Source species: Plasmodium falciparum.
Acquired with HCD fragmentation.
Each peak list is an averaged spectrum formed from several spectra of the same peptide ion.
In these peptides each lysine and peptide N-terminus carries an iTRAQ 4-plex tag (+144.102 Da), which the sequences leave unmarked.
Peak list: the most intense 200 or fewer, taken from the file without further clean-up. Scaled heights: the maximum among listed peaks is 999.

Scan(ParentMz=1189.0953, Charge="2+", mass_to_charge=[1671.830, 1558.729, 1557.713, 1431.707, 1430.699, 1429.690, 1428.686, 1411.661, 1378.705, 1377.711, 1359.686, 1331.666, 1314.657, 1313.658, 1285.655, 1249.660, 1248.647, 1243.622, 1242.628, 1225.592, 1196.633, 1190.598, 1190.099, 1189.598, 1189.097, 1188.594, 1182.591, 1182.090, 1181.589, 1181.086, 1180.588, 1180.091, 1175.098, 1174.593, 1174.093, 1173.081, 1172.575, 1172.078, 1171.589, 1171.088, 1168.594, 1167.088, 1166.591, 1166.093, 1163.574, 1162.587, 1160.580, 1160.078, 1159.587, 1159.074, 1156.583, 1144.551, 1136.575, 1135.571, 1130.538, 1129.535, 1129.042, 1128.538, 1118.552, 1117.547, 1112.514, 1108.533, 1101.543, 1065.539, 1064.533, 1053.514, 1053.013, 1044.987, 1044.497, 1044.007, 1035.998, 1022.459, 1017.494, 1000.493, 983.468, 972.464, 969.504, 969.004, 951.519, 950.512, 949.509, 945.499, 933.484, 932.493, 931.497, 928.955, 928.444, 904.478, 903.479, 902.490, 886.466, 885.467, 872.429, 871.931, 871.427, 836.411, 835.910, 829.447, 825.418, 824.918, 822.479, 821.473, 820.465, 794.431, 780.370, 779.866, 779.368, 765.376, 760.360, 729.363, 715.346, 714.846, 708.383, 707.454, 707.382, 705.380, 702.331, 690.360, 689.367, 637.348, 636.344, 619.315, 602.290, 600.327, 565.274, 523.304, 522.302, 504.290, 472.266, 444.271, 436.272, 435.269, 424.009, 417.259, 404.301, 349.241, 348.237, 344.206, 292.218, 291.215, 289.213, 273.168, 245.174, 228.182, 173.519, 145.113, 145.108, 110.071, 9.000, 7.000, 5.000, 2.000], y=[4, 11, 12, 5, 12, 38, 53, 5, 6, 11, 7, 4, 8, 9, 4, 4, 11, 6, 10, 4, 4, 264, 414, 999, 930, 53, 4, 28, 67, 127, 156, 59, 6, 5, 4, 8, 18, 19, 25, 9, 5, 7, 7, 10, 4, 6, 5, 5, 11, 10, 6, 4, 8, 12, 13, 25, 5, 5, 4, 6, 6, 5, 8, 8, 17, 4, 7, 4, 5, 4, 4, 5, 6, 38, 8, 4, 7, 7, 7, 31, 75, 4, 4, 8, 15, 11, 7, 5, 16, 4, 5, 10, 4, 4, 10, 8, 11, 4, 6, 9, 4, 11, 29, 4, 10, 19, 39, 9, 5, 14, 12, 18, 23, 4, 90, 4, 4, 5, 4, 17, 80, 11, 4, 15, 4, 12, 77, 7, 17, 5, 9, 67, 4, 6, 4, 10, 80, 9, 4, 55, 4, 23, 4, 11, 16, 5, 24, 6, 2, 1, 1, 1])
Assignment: QAQQERDELADEIANSSGK
Match probability: 99%
PTMs: only the fixed ones
Chemical formula: C91[13C]6H161N29[15N]2O38
Bond coverage: 18 of 18
Order taken from the database: none
Annotated peaks:
tag ion	145.11
a1	245.17
b1	273.17
y1	291.22
y1+i	292.22
b2	344.21
y2	348.24
y2+i	349.24
y3-H2O	417.26
y3	435.27
y3+i	436.27
a3	444.27
b3	472.27
y4-H2O	504.29
y4	522.30
y4+i	523.30
b4	600.33
y5-NH3	619.32
y5	636.34
y5+i	637.35
y6-NH3	690.36
y6	707.38
y6+i	708.38
b11(2+)	714.85
b11(2+)+i	715.35
b5	729.36
b12(2+)	779.37
b12(2+)+i	779.87
b12(2+)+2i	780.37
y7	820.47
y7+i	821.47
y7+2i	822.48
y14(2+)	824.92
y14(2+)+i	825.42
b13(2+)	835.91
b13(2+)+i	836.41
b14(2+)	871.43
b14(2+)+i	871.93
b14(2+)+2i	872.43
b6	885.47
b6+i	886.47
b15(2+)	928.44
b15(2+)+i	928.96
y8-H2O	931.50
y8-H2O+i	932.49
y8-H2O+2i	933.48
y8	949.51
y8+i	950.51
y8+2i	951.52
b7-NH3	983.47
b7	1000.49
y17(2+)	1017.49
y18(2+)	1053.01
y18(2+)+i	1053.51
y9	1064.53
y9+i	1065.54
a8	1101.54
b8-NH3	1112.51
b8	1129.54
b8+i	1130.54
y10	1135.57
y10+i	1136.58
precursor-H2O(2+)	1180.09
precursor-NH3(2+)	1180.59
precursor-NH3(2+)+i	1181.09
precursor-NH3(2+)+2i	1181.59
precursor-NH3(2+)+3i	1182.09
precursor(2+)	1189.10
precursor(2+)+i	1189.60
precursor(2+)+2i	1190.10
precursor(2+)+3i	1190.60
b9-NH3	1225.59
b9	1242.63
b9+i	1243.62
y11	1248.65
y11+i	1249.66
a10	1285.66
b10	1313.66
b10+i	1314.66
y12-H2O	1359.69
y12	1377.71
y12+i	1378.71
b11-NH3	1411.66
b11	1428.69
b11+i	1429.69
b11+2i	1430.70
b11+3i	1431.71